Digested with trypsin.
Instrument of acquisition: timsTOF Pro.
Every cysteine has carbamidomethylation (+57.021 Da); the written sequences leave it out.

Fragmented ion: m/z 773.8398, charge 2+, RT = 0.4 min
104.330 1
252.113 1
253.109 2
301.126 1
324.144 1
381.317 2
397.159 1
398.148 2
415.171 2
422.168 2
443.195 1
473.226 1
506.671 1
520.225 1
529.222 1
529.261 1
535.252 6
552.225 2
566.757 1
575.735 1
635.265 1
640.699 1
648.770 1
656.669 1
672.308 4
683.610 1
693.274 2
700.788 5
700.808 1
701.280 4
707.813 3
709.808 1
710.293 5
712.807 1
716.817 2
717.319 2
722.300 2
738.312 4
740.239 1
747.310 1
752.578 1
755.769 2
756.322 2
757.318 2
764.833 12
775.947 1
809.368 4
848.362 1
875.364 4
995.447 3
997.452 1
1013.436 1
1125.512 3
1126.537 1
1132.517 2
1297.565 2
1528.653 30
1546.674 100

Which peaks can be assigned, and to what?
b2 (252.113), b3-H2O (397.159), b3-NH3 (398.148), b3 (415.171), y3 (422.168), y4 (535.252), b4 (552.225), y8 2+ (566.757), y5 (672.308), b10 2+ (700.788), y10-H2O 2+ (707.813), y10 2+ (716.817), y10 2+ isotope (717.319), b5 (738.312), prec-H2O 2+ (764.833), y6 (809.368), b6 (875.364), y7 (995.447), b8 (1125.512), y8 (1132.517), prec (1546.674)

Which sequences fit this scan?
NHYHWHHLCDK
Reliability: very strong, 99%

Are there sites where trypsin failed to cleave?
Missed cleavages: none.